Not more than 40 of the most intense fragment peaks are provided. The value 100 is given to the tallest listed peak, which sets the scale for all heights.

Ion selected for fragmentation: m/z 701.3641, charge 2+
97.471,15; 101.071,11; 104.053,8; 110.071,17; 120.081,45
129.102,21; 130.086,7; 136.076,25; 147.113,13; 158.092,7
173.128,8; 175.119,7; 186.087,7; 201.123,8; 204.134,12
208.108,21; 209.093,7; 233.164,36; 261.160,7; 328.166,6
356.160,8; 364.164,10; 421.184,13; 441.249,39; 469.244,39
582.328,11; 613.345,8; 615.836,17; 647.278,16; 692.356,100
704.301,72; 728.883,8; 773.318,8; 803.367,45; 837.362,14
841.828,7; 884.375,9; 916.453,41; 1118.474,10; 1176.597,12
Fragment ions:
147.113 → y1
204.134 → y2
364.164 → y3
421.184 → y4
647.278 → y6
704.301 → y7
803.367 → y8
916.453 → y9
1176.597 → y11
129.102 → y1-H2O
130.086 → y1-NH3
208.108 → b2-H2O
209.093 → b2-NH3
356.160 → b3-NH3
469.244 → b4-NH3
582.328 → b5-NH3
101.071 → a1
692.356 → precursor-H2O++
233.164 → int FI-CO
261.160 → int FI
120.081 → imm F
Putative peptide: QPFILVGPEGC[+57.0215]GK
Certainty: 99%
Next best: none in contention
Mods: carbamidomethylation on C11
Error: +1.0 ppm
Matched intensity: 71%
Backbone bonds with an ion: 9 of 12
Protein: Cytoplasmic dynein 2 heavy chain 1 (DYNC2H1, Q8NCM8)
Residues: 2285-2297
Protein's organism: Homo sapiens

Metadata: The origin of the sample is Homo sapiens. The study asks how the atypical GPCR GPR143 controls ESCRT-dependent exosome biogenesis and exosome cargo in cancer cells. Proteins from either purified exosomes or GPR143-FLAG immunoprecipitates were separated by SDS gel, sliced and analysed by LC-MS/MS. The runs appear to compare GPR143-overexpressing samples (O) with vector controls (V), two samples each cut into nine gel slices. Instrument = Q Exactive.